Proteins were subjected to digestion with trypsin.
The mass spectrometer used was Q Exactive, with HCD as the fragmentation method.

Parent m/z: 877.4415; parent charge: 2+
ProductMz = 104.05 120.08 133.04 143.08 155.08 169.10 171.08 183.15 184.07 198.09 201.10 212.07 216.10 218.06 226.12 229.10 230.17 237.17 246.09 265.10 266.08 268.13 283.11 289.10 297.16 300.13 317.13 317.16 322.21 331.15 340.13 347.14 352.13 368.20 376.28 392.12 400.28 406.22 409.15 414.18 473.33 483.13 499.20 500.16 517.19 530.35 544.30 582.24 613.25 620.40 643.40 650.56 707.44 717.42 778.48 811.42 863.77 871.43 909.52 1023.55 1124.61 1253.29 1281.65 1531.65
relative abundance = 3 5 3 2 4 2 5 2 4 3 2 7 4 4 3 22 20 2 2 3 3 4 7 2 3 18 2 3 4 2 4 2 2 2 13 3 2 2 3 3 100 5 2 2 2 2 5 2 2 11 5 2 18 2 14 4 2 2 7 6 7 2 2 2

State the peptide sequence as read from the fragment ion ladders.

Precursor m/z 877.4415, charge 2+, neutral mass 1752.868 Da.

For the y series, read from the C-terminus and start from water plus a proton (19.018):
y1 376.28: +357.26 = K(+229.16)
y2 473.33: +97.05 = P
y3 620.40: +147.07 = F
y4 707.44: +87.04 = S
y5 778.48: +71.04 = A
y6 909.52: +131.04 = M
y7 1023.55: +114.03 = N
y8 1124.61: +101.06 = T
Intact peptide (MH+) less the final y ion: 629.27 = an unassigned stretch

The b series is read from the N-terminus and starts from a proton (1.007):
b2 229.10: +228.09 = a mass that would fit D + L/I, or E + V, or M + P, or N + N
b3 300.13: +71.03 = A
b5 517.19: +217.06 = a mass that would fit C(+57.02) + G

Between the cleavages of b 517.19 and y 1124.61, by the precursor mass: 113.08 = L/I

These singly charged ions give only part of the sequence: [gap 228.09]A[gap 217.06]LTNMASFPK(+229.16). Each L may be isoleucine.

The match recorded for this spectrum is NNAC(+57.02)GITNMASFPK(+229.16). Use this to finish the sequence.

228.09 = NN (calculated 228.086)
217.06 = C(+57.02)G (calculated 217.052)
Total: 1752.849 Da calculated, 1752.868 Da from the precursor.

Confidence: firm, 99%
Assigned peaks: 104.05 is imm(M), 120.08 is imm(F), 133.04 is imm(C(cam)), 198.09 is int. TN-H2O, 201.10 is a2, 212.07 is b2-NH3, 216.10 is int. TN, 218.06 is int. C(+57.02)G, 229.10 is b2, 230.17 is cleaved tag, 246.09 is int. NM, 283.11 is b3-NH3, 289.10 is int. AC(+57.02)G, 300.13 is b3, 317.13 is int. NMA, 331.15 is int. C(+57.02)GI, 347.14 is int. TNM, 376.28 is y1, 473.33 is y2, 500.16 is b5-NH3, 517.19 is b5, 613.25 is b6-NH3, 620.40 is y3, 707.44 is y4, 778.48 is y5, 811.42 is y13-H2O^2+, 909.52 is y6, 1023.55 is y7, 1124.61 is y8